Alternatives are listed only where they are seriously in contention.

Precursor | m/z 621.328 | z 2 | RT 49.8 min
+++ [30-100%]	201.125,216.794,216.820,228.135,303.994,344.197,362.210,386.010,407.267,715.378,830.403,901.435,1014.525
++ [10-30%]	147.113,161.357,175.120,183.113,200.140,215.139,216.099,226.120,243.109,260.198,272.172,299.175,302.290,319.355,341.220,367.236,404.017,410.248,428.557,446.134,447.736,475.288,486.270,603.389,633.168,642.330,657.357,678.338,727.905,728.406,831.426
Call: LNLADTQDVPR, probability 0.99
Molecular formula: C52H88N16O19 | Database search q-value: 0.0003 | Protein's organism: Danio rerio | Observed mass: 1240.641 Da
Assignments: 175.120 = y1, 200.140 = a2, 228.135 = b2, 272.172 = y2, 299.175 = int NLA, 341.220 = b3, 486.270 = y4, 715.378 = y6, 830.403 = y7, 901.435 = y8, 1014.525 = y9

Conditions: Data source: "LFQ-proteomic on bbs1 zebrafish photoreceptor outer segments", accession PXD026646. Species sampled: Danio rerio. For digestion, trypsin was used. The mass spectrometer used was Q Exactive HF, with HCD as the fragmentation method.